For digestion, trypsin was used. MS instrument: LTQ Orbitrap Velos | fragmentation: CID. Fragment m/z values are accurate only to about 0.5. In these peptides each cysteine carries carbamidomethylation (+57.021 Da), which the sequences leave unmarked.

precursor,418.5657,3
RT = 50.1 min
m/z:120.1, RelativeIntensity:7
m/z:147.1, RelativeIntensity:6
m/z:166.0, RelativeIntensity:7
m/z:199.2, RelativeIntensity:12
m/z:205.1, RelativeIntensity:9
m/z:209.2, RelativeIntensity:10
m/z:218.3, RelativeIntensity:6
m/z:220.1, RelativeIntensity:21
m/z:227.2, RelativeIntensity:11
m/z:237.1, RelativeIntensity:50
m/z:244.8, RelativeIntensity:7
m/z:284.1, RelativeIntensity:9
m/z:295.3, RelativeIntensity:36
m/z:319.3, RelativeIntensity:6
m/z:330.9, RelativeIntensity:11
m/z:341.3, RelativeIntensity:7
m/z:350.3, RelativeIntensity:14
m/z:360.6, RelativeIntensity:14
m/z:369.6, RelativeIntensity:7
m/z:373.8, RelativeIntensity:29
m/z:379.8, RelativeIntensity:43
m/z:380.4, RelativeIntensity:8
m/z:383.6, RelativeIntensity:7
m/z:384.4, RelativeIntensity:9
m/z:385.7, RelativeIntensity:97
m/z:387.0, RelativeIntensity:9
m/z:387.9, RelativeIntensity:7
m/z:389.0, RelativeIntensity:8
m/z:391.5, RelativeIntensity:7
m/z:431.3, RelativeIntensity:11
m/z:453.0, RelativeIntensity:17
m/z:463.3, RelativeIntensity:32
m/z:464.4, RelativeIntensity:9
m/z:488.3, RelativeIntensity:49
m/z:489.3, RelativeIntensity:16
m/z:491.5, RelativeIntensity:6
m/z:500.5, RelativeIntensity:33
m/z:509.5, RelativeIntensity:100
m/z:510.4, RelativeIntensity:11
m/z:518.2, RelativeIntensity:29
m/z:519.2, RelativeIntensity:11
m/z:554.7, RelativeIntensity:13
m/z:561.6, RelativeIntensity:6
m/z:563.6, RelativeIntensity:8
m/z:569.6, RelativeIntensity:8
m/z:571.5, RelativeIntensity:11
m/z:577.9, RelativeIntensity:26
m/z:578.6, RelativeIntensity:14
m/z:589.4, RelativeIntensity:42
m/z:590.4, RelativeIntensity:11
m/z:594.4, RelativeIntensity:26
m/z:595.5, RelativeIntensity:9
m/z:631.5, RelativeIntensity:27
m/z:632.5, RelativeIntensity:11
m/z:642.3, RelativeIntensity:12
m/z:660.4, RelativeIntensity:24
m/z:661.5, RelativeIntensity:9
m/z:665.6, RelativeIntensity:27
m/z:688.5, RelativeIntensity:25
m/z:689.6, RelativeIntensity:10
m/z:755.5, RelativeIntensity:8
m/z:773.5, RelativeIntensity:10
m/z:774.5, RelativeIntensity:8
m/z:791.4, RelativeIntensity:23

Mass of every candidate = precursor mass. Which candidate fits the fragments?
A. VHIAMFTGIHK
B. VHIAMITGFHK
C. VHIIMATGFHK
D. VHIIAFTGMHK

VHIIMATGFHK (C). Matched fragment ions of the b and y series: 10 for A, 15 for B, 20 for C and 13 for D.

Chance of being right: 99%
Explained peaks: 147.1: y1, 284.1: y2, 431.3: y3, 488.3: y4, 244.8: y4++, 589.4: y5, 295.3: y5++, 660.4: y6, 330.9: y6++, 791.4: y7, 453.0: y8++, 509.5: y9++, 577.9: y10++, 385.7: y10+++, 237.1: b2, 350.3: b3, 463.3: b4, 594.4: b5, 665.6: b6, 554.7: b10++, 500.5: y9-H2O++, 209.2: a2, 120.1: F immonium, 464.4: b4 isotope, 489.3: y4 isotope, 590.4: y5 isotope, 595.5: b5 isotope, 661.5: y6 isotope